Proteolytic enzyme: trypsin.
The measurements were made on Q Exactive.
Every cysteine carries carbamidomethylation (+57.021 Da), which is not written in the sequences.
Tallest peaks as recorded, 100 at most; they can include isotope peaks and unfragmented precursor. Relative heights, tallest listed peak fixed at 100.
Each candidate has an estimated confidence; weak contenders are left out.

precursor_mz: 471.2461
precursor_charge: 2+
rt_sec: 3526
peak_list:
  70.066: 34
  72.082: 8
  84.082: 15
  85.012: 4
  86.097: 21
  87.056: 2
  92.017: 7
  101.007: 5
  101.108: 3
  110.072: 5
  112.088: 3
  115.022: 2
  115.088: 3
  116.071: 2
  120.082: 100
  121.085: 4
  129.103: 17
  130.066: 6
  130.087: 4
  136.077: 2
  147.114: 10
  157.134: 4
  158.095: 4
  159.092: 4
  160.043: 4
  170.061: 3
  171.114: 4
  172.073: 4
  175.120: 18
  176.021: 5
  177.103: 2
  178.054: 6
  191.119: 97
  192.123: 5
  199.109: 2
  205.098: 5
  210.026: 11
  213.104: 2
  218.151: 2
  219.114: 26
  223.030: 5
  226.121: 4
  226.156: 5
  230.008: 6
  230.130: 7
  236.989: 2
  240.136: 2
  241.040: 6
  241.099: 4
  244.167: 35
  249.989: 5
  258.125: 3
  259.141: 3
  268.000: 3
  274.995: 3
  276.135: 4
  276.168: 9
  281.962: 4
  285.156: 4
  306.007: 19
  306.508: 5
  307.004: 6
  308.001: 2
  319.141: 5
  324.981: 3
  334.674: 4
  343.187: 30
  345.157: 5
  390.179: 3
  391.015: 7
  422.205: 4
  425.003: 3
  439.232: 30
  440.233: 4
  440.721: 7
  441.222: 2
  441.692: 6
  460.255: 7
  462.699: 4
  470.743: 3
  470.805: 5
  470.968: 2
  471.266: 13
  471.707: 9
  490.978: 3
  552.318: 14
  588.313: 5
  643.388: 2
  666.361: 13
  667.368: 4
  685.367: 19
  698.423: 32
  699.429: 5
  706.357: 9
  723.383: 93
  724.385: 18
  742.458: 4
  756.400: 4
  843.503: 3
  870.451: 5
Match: AFGNIYTR (prob. 0.99)
Precursor error: +1.0 ppm
Precursor neutral mass: 940.478 Da
Residues whose order the peaks leave open: none
Fragment annotation: Imm-L/I (86.097) | Imm-N (87.056) | Imm-R-NH3 (112.088) | Imm-F (120.082) | Imm-F M+1 (121.085) | Imm-Y (136.077) | y1-NH3 (158.095) | GN internal (172.073) | y1 (175.120) | FG-CO internal (177.103) | a2 (191.119) | a2 M+1 (192.123) | FG internal (205.098) | b2 (219.114) | b3-H2O (258.125) | y2-NH3 (259.141) | b3 (276.135) | y2 (276.168) | GNI internal (285.156) | FGN internal (319.141) | b4 (390.179) | y3-NH3 (422.205) | y3 (439.232) | y3 M+1 (440.233) | y4 (552.318) | y5 (666.361) | y5 M+1 (667.368) | y6-NH3 (706.357) | y6 (723.383) | y6 M+1 (724.385) | y7 (870.451)